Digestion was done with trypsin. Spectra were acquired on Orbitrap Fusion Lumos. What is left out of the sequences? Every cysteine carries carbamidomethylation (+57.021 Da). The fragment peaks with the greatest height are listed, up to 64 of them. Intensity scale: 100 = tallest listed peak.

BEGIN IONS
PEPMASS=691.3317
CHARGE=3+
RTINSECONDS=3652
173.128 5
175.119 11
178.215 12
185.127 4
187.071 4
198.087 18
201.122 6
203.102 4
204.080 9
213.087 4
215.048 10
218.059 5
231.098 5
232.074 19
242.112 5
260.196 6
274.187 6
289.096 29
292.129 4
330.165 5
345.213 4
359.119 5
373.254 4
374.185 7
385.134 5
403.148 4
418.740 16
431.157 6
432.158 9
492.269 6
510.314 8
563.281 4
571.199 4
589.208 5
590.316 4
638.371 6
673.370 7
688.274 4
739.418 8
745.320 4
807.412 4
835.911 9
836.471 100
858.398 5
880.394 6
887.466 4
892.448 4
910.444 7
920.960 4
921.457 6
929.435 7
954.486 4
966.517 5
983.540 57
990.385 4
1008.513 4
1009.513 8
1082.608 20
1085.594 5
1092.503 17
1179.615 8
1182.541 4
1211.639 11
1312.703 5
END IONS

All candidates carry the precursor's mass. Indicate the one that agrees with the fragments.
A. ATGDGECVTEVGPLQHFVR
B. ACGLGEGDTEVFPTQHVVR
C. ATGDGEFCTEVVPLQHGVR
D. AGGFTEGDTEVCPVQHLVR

The answer is B, ACGLGEGDTEVFPTQHVVR. Counting the matched b and y ions gives 3 for A, 19 for B, 3 for C and 2 for D.

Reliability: almost certain, 99%
Ion assignments:
175.12,y1
274.19,y2
373.25,y3
510.31,y4
638.37,y5
739.42,y6
836.47,y7
418.74,y7^2
983.54,y8
492.27,y8^2
1082.61,y9
1211.64,y10
1312.70,y11
835.91,y15^2
892.45,y16^2
920.96,y17^2
232.07,b2
289.10,b3
990.39,b10
966.52,y8-NH3
204.08,a2
187.07,internal GE
203.10,internal TE-CO
213.09,internal TE-H2O
218.06,internal CG
231.10,internal TE
330.17,internal TEV
359.12,internal GEGD
921.46,y17^2 M+1